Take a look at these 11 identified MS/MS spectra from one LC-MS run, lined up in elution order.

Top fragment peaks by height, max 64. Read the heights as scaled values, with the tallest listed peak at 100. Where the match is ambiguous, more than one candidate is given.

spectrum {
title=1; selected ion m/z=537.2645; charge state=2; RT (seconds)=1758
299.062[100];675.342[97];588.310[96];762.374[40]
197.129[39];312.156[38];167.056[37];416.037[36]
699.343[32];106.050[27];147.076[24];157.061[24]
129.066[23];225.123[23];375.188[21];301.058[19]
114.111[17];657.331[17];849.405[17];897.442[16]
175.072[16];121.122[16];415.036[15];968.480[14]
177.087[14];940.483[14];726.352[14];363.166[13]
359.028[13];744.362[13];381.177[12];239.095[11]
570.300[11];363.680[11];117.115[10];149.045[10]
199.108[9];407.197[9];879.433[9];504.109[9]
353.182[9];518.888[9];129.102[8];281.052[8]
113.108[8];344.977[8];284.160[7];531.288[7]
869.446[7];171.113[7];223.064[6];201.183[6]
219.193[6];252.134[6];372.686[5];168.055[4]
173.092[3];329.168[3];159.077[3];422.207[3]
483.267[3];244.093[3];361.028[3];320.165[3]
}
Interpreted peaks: 106.05 is y1, 147.08 is int SS-CO, 157.06 is int SS-H2O, 159.08 is y2-H2O, 171.11 is int PT-CO, 173.09 is int TA, 175.07 is int SS, 177.09 is y2, 197.13 is a2, 199.11 is int PT, 225.12 is b2, 284.16 is a3, 312.16 is b3, 329.17 is y7-H2O++, 372.69 is y8-H2O++, 375.19 is y4, 381.18 is b4-H2O, 531.29 is y5, 570.30 is y6-H2O, 588.31 is y6, 657.33 is y7-H2O, 675.34 is y7, 699.34 is b7, 744.36 is y8-H2O, 762.37 is y8, 849.41 is y9, 869.45 is a9, 879.43 is b9-H2O, 897.44 is b9, 940.48 is a10, 968.48 is b10
Putative peptide: (pyro)-QLSSSGRPTAS, near certain, 99%
PTMs: cyclisation to pyroglutamate on the N-terminus | Bonds covered: 8 of 10

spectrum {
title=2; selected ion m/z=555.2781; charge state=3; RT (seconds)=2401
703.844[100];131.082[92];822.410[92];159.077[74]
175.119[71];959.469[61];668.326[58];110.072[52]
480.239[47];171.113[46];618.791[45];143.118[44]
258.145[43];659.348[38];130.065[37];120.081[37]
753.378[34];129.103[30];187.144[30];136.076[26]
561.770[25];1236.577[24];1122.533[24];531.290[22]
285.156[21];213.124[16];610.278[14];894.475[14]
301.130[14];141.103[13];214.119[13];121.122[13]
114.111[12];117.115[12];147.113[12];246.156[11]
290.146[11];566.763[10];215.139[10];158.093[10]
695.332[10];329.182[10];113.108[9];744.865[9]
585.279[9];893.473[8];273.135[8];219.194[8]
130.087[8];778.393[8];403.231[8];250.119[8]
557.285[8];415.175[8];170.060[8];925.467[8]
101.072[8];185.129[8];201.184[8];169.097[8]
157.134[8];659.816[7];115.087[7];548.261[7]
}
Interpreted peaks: 101.07 is imm(Q), 110.07 is imm(H), 131.08 is a2, 136.08 is imm(Y), 143.12 is int AV-CO, 158.09 is y1-NH3, 159.08 is b2, 171.11 is int AV, 175.12 is y1, 214.12 is int VN, 258.15 is b3, 273.14 is int YH-CO, 285.16 is int AVN, 290.15 is y2, 301.13 is int YH, 329.18 is b4, 403.23 is y3, 415.18 is int NYH, 480.24 is y7++, 531.29 is y4, 561.77 is y8++, 610.28 is y9-NH3++, 618.79 is y9++, 659.35 is y5, 659.82 is y10-NH3++, 668.33 is y10++, 695.33 is y11-NH3++, 703.84 is y11++, 744.87 is y12-NH3++, 753.38 is y12++, 822.41 is y6, 959.47 is y7, 1122.53 is y8, 1236.58 is y9
Putative peptide: SAVAVNYHYQQIDR, near certain, 99%
PTMs: none | Bonds covered: 12 of 13

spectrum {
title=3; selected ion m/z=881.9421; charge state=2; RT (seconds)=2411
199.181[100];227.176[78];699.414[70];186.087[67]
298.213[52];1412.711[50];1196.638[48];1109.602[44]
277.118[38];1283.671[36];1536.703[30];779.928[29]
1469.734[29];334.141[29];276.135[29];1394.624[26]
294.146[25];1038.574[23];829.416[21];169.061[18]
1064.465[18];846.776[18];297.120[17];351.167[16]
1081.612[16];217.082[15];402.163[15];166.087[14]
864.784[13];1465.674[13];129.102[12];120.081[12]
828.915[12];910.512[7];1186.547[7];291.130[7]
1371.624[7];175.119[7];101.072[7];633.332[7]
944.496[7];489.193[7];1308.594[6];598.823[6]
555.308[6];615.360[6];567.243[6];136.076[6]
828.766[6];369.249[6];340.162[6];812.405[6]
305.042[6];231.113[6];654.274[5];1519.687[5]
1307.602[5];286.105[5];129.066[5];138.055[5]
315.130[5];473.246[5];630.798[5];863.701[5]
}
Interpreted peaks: 101.07 is imm(Q), 120.08 is imm(F), 166.09 is y1, 186.09 is int GQ, 199.18 is a2, 217.08 is int SE, 227.18 is b2, 276.14 is y2-H2O, 277.12 is y2-NH3, 294.15 is y2, 297.12 is int EGQ-H2O, 298.21 is b3, 315.13 is int EGQ, 334.14 is y3-NH3, 340.16 is int PNQ, 351.17 is y3, 369.25 is b4, 402.16 is int SEGQ, 555.31 is b11++, 567.24 is y5, 598.82 is b12++, 633.33 is b13-H2O++, 654.27 is y6, 699.41 is b7, 910.51 is b9, 1038.57 is b10, 1064.47 is y10, 1081.61 is a11, 1109.60 is b11, 1196.64 is b12, 1283.67 is b13, 1307.60 is y12, 1308.59 is y12 M+1, 1394.62 is y13, 1412.71 is b14, 1465.67 is y14, 1469.73 is b15, 1519.69 is y15-NH3, 1536.70 is y15
Putative peptide: LIAASSRPNQASSEGQF, near certain, 99%
PTMs: none | Bonds covered: 13 of 16

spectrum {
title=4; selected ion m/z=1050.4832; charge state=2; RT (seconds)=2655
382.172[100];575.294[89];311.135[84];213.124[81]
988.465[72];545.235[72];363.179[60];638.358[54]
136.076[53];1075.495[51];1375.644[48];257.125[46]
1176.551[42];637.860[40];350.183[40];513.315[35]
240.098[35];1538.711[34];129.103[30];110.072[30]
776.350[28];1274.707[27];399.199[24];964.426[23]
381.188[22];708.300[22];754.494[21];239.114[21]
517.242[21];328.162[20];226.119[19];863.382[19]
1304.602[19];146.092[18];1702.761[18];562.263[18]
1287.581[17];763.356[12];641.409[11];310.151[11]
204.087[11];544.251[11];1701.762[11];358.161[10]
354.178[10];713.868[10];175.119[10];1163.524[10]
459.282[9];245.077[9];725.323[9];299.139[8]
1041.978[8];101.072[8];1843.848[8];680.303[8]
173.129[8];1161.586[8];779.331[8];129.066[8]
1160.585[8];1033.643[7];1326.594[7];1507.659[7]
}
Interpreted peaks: 101.07 is a1, 110.07 is imm(H), 136.08 is imm(Y), 213.12 is y2, 226.12 is int PQ, 239.11 is b2-H2O, 240.10 is b2-NH3, 257.13 is b2, 310.15 is b3-H2O, 311.14 is b3-NH3, 328.16 is b3, 350.18 is y3, 363.18 is int PQH, 381.19 is b4-H2O, 382.17 is b4-NH3, 399.20 is b4, 544.25 is b5-H2O, 545.24 is b5-NH3, 562.26 is b5, 575.29 is y5, 708.30 is b6-NH3, 725.32 is b6, 763.36 is y7, 779.33 is b7-NH3, 988.47 is y9, 1041.98 is precursor-NH3++, 1075.50 is y10, 1176.55 is y11, 1287.58 is y12-NH3, 1304.60 is y12, 1375.64 is y13, 1507.66 is b14-H2O, 1538.71 is y14, 1701.76 is y15, 1702.76 is y15 M+1, 1843.85 is y17
Putative peptide: QQAAYYAQTSPQGMPQHPP, near certain, 99%
PTMs: none | Bonds covered: 13 of 18

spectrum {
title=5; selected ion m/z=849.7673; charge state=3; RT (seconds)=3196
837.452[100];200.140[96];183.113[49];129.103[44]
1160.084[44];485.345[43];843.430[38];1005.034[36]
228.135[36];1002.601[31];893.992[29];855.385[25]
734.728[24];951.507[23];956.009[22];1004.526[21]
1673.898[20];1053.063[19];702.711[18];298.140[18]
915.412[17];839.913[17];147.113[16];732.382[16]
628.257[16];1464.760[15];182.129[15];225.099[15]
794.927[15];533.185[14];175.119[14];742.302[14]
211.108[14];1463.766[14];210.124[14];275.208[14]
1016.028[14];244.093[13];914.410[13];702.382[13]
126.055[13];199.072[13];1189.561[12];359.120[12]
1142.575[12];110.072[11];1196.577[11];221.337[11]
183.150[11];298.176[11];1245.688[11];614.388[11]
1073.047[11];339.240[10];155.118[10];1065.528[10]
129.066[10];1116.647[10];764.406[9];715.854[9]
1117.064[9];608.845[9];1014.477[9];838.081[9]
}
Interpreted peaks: 129.10 is y1-H2O, 147.11 is y1, 200.14 is a2, 210.12 is b2-H2O, 211.11 is b2-NH3, 228.14 is b2, 244.09 is int NE, 275.21 is y2, 298.14 is b3-NH3, 298.18 is int PIS, 339.24 is int PLK, 359.12 is int NED, 485.35 is y4, 614.39 is y5, 628.26 is b6-NH3, 732.38 is y12++, 742.30 is b7-H2O, 837.45 is y14++, 843.43 is precursor-H2O+++, 855.39 is b8-H2O, 893.99 is y15++, 951.51 is y16++, 1002.60 is y8, 1016.03 is y17++, 1065.53 is b10-H2O, 1073.05 is y18++, 1116.65 is y9, 1160.08 is y20++, 1245.69 is y10, 1463.77 is y12, 1464.76 is y12 M+1, 1673.90 is y14
Putative peptide: QVSSNEDLPISMENPYKEPLKK via the M+1 peak, very likely, 90%
PTMs: none | Bonds covered: 14 of 21

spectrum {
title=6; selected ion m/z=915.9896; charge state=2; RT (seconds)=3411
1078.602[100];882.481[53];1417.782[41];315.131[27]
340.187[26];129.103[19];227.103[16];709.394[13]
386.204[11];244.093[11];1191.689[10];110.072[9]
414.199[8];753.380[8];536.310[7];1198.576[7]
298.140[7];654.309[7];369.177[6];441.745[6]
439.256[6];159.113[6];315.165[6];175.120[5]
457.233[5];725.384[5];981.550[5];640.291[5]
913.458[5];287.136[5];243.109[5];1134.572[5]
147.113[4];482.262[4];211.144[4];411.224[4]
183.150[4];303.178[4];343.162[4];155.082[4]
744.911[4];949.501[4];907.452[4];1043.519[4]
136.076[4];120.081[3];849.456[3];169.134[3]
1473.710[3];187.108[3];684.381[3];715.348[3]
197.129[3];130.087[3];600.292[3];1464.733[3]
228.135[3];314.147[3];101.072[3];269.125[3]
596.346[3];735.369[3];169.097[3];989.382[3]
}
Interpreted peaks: 155.08 is int GP, 169.10 is int AP, 169.13 is int PV-CO, 175.12 is y1, 183.15 is int LP-CO, 187.11 is a2, 197.13 is int PV, 211.14 is int LP, 227.10 is int PE, 228.14 is int AVG, 244.09 is int N(deam)GA, 298.14 is int APE, 303.18 is y3, 315.13 is int N(deam)GAA, 315.17 is a4, 340.19 is int PEL, 343.16 is b4, 369.18 is int AAPE, 386.20 is a5, 411.22 is int APEL, 414.20 is b5, 439.26 is int ELPV, 441.75 is y10++, 536.31 is int PELPV, 596.35 is y13++, 640.29 is b7, 684.38 is y8, 709.39 is y15++, 725.38 is a8, 735.37 is b8-H2O, 744.91 is y16++, 753.38 is b8, 882.48 is y10, 949.50 is b10, 981.55 is y11, 1078.60 is y12, 1191.69 is y13, 1417.78 is y15
Putative peptide: VN(deam)GAAPELPVPTGGPAVGAR, very likely, 90%
PTMs: deamidation on N2 | Bonds covered: 9 of 19

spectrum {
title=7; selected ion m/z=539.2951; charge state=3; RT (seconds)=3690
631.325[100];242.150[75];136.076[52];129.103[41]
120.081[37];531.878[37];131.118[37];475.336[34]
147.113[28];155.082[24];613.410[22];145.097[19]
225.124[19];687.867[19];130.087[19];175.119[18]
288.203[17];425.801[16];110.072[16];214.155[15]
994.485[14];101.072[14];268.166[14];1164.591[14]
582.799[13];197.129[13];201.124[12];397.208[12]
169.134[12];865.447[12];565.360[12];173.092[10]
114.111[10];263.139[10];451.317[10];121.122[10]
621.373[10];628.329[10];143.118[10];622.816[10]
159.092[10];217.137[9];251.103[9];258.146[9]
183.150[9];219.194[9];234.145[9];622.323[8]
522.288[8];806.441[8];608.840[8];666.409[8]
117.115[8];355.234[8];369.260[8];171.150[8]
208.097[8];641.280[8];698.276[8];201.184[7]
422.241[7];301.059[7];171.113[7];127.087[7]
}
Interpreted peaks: 101.07 is imm(Q), 120.08 is imm(F), 129.10 is y1-H2O, 130.09 is y1-NH3, 147.11 is y1, 214.16 is a2, 225.12 is b2-NH3, 242.15 is b2, 258.15 is y2-NH3, 268.17 is int LPG, 355.23 is b3, 397.21 is int PGLE, 422.24 is y3, 582.80 is y10++, 621.37 is y5, 622.32 is y11-H2O++, 622.82 is y11-NH3++, 631.33 is y11++, 641.28 is int PGLEED, 687.87 is y12++, 865.45 is y7, 994.49 is y8, 1164.59 is y10
Putative peptide: LQLPGLEEDKAFQK, near certain, 99%
PTMs: none | Bonds covered: 8 of 13

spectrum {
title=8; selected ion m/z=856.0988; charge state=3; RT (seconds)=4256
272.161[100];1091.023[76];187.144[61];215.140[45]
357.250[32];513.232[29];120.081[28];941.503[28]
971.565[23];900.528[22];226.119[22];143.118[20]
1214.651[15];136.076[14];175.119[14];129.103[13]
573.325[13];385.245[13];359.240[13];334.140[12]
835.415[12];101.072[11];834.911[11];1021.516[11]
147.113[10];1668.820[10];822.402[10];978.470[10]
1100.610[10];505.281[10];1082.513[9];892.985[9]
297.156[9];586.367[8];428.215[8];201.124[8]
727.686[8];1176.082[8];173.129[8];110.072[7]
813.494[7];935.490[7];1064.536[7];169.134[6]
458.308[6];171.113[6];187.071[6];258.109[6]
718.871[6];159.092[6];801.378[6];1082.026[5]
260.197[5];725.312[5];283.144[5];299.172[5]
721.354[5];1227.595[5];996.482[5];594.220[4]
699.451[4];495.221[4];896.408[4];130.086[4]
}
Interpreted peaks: 101.07 is imm(Q), 129.10 is y1-H2O, 130.09 is y1-NH3, 136.08 is imm(Y), 143.12 is int LG-CO, 147.11 is y1, 171.11 is int LG, 187.14 is a2, 215.14 is b2, 226.12 is int PQ, 260.20 is y2, 272.16 is b3, 297.16 is int PQA, 357.25 is a4, 385.25 is b4, 505.28 is y4, 513.23 is int PQATD, 721.35 is y6, 822.40 is y7, 834.91 is y14++, 835.42 is y14++ M+1, 935.49 is y8, 978.47 is y17++, 1064.54 is y9, 1082.03 is y19-H2O++, 1082.51 is y19-NH3++, 1091.02 is y19++, 1176.08 is y21++, 1227.60 is y10, 1668.82 is y14
Putative peptide: TLGIPQATDPDKTYELTTDNMLK via the M+1 peak, very likely, 90%
PTMs: none | Bonds covered: 13 of 22

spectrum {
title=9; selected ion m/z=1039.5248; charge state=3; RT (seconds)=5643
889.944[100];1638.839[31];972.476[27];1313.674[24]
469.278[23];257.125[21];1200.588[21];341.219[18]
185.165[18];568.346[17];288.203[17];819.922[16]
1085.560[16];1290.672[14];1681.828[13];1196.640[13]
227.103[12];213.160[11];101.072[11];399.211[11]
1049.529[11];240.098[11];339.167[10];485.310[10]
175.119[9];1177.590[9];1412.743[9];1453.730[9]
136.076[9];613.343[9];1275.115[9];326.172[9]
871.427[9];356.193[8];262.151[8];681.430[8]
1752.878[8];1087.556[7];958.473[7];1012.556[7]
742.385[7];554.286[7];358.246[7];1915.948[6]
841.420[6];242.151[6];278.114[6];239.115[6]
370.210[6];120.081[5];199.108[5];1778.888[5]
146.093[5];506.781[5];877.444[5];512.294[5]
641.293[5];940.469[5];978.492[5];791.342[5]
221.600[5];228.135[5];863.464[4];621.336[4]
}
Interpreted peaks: 101.07 is imm(Q), 120.08 is imm(F), 136.08 is imm(Y), 175.12 is y1, 185.17 is a2, 199.11 is int PE-CO, 213.16 is b2, 227.10 is int PE, 228.14 is int QV, 242.15 is int IQ, 257.13 is int QQ, 262.15 is y2, 278.11 is int YN, 326.17 is int PEV, 341.22 is b3, 356.19 is int QQV, 370.21 is int IQQ, 399.21 is y3, 469.28 is b4, 512.29 is y4, 554.29 is int PEVLD, 568.35 is b5, 613.34 is y5, 742.39 is y6, 819.92 is y14++, 871.43 is y7, 958.47 is y16++, 972.48 is y8, 1049.53 is y18-H2O++, 1085.56 is y9, 1200.59 is y10, 1275.12 is y22++, 1313.67 is y11, 1412.74 is y12, 1638.84 is y14, 1752.88 is y15, 1915.95 is y16
Putative peptide: VIQQVFDNGSIYNPEVLDITEETLHSR, near certain, 99%
PTMs: none | Bonds covered: 19 of 26

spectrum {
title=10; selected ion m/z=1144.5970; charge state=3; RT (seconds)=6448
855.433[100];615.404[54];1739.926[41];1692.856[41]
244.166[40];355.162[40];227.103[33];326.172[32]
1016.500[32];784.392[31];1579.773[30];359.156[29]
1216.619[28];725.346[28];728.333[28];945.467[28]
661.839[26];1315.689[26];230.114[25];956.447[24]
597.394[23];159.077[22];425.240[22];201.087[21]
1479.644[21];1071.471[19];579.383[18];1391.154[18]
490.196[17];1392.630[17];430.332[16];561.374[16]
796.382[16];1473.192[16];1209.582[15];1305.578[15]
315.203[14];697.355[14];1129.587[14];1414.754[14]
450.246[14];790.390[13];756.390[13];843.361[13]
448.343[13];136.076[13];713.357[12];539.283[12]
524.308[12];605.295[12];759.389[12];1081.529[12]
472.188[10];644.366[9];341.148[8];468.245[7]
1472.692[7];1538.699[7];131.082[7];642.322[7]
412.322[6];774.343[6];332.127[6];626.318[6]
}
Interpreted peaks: 227.10 is int PE, 244.17 is y2, 315.20 is y3, 326.17 is int DIP, 355.16 is int PEQ, 425.24 is int PEVV, 468.25 is int PEQI, 524.31 is int PEVVV, 539.28 is int PEQIA, 605.30 is b12++, 642.32 is b6, 644.37 is y6, 661.84 is b13++, 697.36 is b14++, 713.36 is b7, 759.39 is y7, 784.39 is b8, 790.39 is b16++, 855.43 is b9, 945.47 is y8, 1016.50 is y9, 1081.53 is b11, 1129.59 is y10, 1209.58 is b12, 1216.62 is y11, 1315.69 is y12, 1414.75 is y13, 1579.77 is b16, 1692.86 is b17, 1739.93 is y16
Putative peptide: ARADEVAAAPEQIAADIPEVVVSLAWDESLAPK, near certain, 99%
PTMs: none | Bonds covered: 20 of 32

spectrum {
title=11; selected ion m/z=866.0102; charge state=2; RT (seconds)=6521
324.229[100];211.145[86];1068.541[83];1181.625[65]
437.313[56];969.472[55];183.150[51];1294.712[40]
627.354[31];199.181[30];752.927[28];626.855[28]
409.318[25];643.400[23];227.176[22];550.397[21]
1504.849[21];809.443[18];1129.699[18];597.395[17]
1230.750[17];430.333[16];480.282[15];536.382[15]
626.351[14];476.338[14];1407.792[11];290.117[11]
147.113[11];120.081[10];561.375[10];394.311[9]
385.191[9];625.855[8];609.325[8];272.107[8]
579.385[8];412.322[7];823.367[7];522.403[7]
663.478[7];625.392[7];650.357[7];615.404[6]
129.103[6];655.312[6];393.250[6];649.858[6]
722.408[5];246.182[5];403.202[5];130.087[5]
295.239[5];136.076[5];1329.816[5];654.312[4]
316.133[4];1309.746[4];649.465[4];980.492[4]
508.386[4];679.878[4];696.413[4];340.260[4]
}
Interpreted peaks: 120.08 is imm(F), 129.10 is y1-H2O, 130.09 is y1-NH3, 147.11 is y1, 183.15 is int LP-CO, 199.18 is a2, 211.15 is int LP, 227.18 is b2, 246.18 is y2, 324.23 is b3, 340.26 is int LLI, 393.25 is y3, 409.32 is a4, 437.31 is b4, 480.28 is y4, 522.40 is a5, 536.38 is int PLLIV, 550.40 is b5, 609.33 is y5, 663.48 is b6, 696.41 is int PLLIVC(cam), 722.41 is y6, 752.93 is y13++, 809.44 is y7, 969.47 is y8, 1068.54 is y9, 1181.63 is y10, 1294.71 is y11, 1407.79 is y12, 1504.85 is y13
Putative peptide: LLPLLIVC(cam)SLESFVK, near certain, 99%
PTMs: carbamidomethylation on C8 | Bonds covered: 13 of 14

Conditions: The origin of the sample is Homo sapiens. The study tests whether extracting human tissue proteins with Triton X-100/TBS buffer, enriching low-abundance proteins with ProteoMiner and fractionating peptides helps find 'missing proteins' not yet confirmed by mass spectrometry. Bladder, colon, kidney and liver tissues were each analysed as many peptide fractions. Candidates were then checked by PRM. Experimental condition: material: kidney tissue; method: LC-MS/MS, Q Exactive HF. Spectra were acquired by HCD fragmentation.